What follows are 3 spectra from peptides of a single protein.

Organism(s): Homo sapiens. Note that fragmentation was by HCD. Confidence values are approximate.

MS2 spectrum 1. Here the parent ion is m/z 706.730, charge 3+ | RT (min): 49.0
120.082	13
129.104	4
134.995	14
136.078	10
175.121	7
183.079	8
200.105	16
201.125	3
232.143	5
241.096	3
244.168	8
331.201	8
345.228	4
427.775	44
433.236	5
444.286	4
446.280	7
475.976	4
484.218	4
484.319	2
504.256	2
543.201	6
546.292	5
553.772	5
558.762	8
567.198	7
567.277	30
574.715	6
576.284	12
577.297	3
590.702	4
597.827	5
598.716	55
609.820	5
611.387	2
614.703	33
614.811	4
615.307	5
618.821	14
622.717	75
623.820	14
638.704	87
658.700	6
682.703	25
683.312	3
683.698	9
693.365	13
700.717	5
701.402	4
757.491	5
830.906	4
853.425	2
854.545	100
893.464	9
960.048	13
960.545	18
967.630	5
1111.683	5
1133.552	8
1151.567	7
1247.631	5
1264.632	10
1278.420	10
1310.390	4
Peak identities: 244.168 [y(2)], 331.201 [y(3)], 444.286 [y(4)], 757.491 [y(7)], 854.545 [y(8)], 427.775 [y(8)(2+)], 967.630 [y(9)], 484.319 [y(9)(2+)], 1111.683 [y(11)], 960.048 [y(19)(2+)], 200.105 [b(2)], 683.312 [b(7)], 893.464 [b(9)], 504.256 [b(10)(2+)], 1151.567 [b(12)], 576.284 [b(12)(2+)], 1264.632 [b(13)], 129.104 [y(1)-H2O], 183.079 [b(2)-NH3], 1133.552 [b(12)-H2O], 567.277 [b(12)-H2O(2+)], 1247.631 [b(13)-NH3], 623.820 [b(13)-H2O(2+)], 611.387 [int(PSLLLS)], 960.545 [y(19)(2+) M+1]
Ranking:
1. AQGSTHTPINGSLPSLLLSPK 0.99

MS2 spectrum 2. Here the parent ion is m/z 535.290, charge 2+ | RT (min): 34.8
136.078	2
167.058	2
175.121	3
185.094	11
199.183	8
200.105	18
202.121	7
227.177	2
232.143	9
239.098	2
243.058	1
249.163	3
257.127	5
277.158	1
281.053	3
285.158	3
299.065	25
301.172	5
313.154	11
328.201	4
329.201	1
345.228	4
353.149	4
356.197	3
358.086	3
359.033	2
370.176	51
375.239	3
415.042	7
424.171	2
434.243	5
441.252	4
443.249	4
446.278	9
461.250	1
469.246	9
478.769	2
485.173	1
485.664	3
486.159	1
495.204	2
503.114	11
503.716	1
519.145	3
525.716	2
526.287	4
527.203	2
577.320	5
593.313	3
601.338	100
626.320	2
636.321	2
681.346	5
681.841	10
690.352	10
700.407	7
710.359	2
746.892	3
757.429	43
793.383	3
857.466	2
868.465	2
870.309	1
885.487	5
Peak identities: 175.121 [y(1)], 375.239 [y(3)], 601.338 [y(5)], 301.172 [y(5)(2+)], 700.407 [y(6)], 757.429 [y(7)], 885.487 [y(8)], 443.249 [y(8)(2+)], 478.769 [y(9)(2+)], 185.094 [b(2)], 313.154 [b(3)], 370.176 [b(4)], 469.246 [b(5)], 868.465 [y(8)-NH3], 434.243 [y(8)-H2O(2+)], 353.149 [b(4)-NH3], 285.158 [a(3)], 441.252 [a(5)], 526.287 [precursor-H2O(2+)], 200.105 [int(AQ)], 257.127 [int(AQG)], 356.197 [int(AQGV)]
Ranking:
1. (ac)-AAQGVPESLR 0.99

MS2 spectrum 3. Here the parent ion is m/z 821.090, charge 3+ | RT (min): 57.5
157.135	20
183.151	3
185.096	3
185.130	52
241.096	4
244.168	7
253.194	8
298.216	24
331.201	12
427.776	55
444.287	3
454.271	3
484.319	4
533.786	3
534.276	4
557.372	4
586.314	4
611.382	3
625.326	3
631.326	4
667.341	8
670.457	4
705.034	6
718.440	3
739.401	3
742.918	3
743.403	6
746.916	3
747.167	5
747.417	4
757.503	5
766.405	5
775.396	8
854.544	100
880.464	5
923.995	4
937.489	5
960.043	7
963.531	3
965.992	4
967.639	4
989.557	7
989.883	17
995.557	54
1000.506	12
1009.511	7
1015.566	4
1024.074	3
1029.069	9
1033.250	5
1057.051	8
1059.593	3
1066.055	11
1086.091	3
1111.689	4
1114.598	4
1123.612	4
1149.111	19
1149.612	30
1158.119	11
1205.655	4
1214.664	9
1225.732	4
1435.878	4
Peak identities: 244.168 [y(2)], 331.201 [y(3)], 444.287 [y(4)], 557.372 [y(5)], 670.457 [y(6)], 854.544 [y(8)], 427.776 [y(8)(2+)], 484.319 [y(9)(2+)], 1111.689 [y(11)], 1225.732 [y(12)], 1435.878 [y(14)], 718.440 [y(14)(2+)], 960.043 [y(19)(2+)], 1024.074 [y(20)(2+)], 1059.593 [y(21)(2+)], 1009.511 [b(20)(2+)], 1066.055 [b(21)(2+)], 1015.566 [y(20)-NH3(2+)], 1000.506 [b(20)-H2O(2+)], 1057.051 [b(21)-H2O(2+)], 185.096 [int(PS)], 611.382 [int(PSLLLS)]
Ranking:
1. (carb)-GDQAQGSTHTPINGSLPSLLLSPK 0.90

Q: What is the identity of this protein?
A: Rho guanine nucleotide exchange factor 25 (ARHGEF25, Q86VW2).

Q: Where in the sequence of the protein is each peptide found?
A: AAQGVPESLR (191-200), GDQAQGSTHTPINGSLPSLLLSPK (508-531), AQGSTHTPINGSLPSLLLSPK (511-531).

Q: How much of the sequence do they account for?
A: 34 of its 580 residues (6%).